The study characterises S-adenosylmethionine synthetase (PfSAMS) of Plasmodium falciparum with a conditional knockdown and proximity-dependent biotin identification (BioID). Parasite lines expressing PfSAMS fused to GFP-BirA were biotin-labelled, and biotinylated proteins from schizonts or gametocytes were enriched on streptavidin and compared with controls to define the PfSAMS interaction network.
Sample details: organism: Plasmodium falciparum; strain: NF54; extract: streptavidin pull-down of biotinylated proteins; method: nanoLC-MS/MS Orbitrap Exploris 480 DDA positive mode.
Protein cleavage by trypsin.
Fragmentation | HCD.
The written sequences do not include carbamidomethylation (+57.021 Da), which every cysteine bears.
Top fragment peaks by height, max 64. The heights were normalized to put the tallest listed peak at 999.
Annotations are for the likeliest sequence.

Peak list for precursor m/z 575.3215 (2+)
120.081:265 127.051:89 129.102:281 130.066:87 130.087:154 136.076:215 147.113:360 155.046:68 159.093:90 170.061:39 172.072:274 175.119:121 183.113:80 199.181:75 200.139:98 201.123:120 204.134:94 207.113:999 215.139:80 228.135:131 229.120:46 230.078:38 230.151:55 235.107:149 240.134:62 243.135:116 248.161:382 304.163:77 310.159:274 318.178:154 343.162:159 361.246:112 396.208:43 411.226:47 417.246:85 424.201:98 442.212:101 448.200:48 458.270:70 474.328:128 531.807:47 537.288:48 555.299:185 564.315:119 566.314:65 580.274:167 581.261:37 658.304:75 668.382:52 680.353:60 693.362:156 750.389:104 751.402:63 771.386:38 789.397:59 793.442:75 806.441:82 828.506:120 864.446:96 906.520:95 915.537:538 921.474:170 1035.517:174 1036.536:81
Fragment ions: 120.081 -> immonium F; 129.102 -> y1-H2O; 130.087 -> y1-NH3; 147.113 -> y1; 207.113 -> a2; 215.139 -> internal IT; 230.151 -> y2-H2O; 235.107 -> b2; 248.161 -> y2; 361.246 -> y3; 424.201 -> internal SK[+226.0776]-H2O; 442.212 -> internal SK[+226.0776]; 458.270 -> y6^2; 474.328 -> y4; 531.807 -> y7^2; 537.288 -> internal SK[+226.0776]L-H2O; 555.299 -> internal SK[+226.0776]L; 566.314 -> precursor-H2O^2; 658.304 -> b4-H2O; 668.382 -> internal SK[+226.0776]LI; 771.386 -> b5-H2O; 789.397 -> b5; 828.506 -> y5; 915.537 -> y6
Shortlist:
1) SFSK[+226.0776]LITK | probable
Mods: biotinylation on K4
Elemental formula: C53H88N12O14S
Theoretical neutral mass: 1148.6264 Da
Explained intensity: 51%
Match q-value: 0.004
Observed mass: 1148.628 Da